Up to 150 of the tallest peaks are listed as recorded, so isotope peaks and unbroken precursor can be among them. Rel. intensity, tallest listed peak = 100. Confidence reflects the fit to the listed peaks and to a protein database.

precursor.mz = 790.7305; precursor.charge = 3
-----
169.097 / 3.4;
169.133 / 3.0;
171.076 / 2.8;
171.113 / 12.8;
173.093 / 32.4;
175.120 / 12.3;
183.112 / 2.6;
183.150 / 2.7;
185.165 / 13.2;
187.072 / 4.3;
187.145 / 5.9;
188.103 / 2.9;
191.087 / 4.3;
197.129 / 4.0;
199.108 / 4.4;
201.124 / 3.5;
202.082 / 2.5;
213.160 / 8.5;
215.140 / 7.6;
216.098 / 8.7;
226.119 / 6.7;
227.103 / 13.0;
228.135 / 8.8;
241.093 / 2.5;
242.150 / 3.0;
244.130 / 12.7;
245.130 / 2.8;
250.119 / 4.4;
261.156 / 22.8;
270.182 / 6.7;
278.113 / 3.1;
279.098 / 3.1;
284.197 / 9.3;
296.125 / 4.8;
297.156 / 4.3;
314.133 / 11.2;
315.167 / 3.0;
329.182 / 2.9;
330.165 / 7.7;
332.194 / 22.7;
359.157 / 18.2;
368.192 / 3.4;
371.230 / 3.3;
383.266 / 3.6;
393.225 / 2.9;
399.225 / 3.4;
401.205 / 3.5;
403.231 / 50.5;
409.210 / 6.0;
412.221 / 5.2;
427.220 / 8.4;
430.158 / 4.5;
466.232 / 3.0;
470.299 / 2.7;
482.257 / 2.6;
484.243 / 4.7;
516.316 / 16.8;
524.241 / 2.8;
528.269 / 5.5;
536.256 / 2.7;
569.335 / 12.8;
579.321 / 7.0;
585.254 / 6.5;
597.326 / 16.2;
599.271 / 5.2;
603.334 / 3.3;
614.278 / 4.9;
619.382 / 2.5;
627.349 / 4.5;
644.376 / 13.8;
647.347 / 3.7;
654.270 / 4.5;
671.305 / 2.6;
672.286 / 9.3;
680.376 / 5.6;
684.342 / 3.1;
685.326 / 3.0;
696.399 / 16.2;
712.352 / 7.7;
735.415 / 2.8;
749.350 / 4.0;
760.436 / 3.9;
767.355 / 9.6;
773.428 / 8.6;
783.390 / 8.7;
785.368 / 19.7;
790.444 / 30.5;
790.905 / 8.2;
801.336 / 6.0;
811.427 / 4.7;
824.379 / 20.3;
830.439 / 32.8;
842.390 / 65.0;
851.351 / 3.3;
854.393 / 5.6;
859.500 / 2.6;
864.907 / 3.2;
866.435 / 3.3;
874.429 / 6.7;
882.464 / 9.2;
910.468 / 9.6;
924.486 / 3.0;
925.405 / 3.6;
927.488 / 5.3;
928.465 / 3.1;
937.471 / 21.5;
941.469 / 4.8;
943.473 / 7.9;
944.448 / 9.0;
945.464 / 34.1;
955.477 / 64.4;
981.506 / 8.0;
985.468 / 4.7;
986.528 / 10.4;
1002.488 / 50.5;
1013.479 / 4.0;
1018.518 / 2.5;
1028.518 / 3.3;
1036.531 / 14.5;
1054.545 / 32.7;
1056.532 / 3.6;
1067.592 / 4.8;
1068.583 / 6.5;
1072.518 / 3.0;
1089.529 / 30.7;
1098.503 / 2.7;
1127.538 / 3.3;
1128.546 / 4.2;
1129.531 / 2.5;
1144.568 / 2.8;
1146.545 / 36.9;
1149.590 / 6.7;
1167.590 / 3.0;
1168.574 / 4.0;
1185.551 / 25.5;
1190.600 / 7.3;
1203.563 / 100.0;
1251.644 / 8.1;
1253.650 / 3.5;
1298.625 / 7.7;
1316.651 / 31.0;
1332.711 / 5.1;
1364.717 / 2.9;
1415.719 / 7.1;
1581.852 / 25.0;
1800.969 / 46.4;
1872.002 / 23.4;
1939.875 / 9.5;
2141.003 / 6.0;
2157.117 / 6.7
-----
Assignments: 261.156 is y(2) +NK, 332.194 is y(3) +A, 403.231 is y(4) +A, 516.316 is y(5) +I, 644.376 is y(6) +Q, 830.439 is y(8) +GE, 945.464 is y(9) +N(deam), 1002.488 is y(10) +G, 1089.529 is y(11) +S, 1146.545 is y(12) +G, 1203.563 is y(13) +G, 1316.651 is y(14) +I, 1415.719 is y(15) +V, 173.093 is b(2) +TA, 244.130 is b(3) +A, 359.157 is b(4) +D, 585.254 is b(6) +PE, 672.286 is b(7) +S, 785.368 is b(8) +L, 842.390 is b(9) +G, 955.477 is b(10) +I, 1054.545 is b(11) +V, 315.167 is y(3)-17, 627.349 is y(6)-17, 985.468 is y(10)-17, 536.256 is y(11)-18(2+), 1185.551 is y(13)-18, 226.119 is b(3)-18, 654.270 is b(7)-18, 767.355 is b(8)-18, 824.379 is b(9)-18, 937.471 is b(10)-18, 1036.531 is b(11)-18, 171.113 is internal-LG, 183.112 is internal-SL-18, 185.165 is internal-IV-28, 187.072 is internal-AD, 199.108 is internal-PE-28, 201.124 is internal-SL, 202.082 is internal-GGS, 213.160 is internal-IV, 227.103 is internal-PE, 228.135 is internal-IGG, 242.150 is internal-QI, 270.182 is internal-GIV, 284.197 is internal-LGI, 296.125 is internal-PES-18, 314.133 is internal-PES, 330.165 is internal-ESL, 371.230 is internal-SLGI, 383.266 is internal-LGIV, 427.220 is internal-PESL, 430.158 is internal-N(deam)GEQ, 484.243 is internal-PESLG, 597.326 is internal-PESLGI
Call: TAADPESLGIVIGGSGN(deam)GEQIAANK - 0.99
PTMs: deamidation on N17 | Calculated monoisotopic mass: 2369.1710 Da | Mass error: -0.6 ppm | Bond coverage: 20 of 24 | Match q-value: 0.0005 | Source protein: Ribose-5-phosphate isomerase B (rpiB2, A0ABY3Z6P0) | Neutral mass: 2369.170 Da

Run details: In terms of species, the sample is from Streptomyces rimosus subsp. rimosus. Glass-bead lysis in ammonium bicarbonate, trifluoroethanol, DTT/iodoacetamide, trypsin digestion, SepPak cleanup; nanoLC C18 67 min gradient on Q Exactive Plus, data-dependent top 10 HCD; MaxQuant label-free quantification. The sample: material: cells. The sample was digested using trypsin. Charge deconvolution was applied to those fragments whose charge was readable.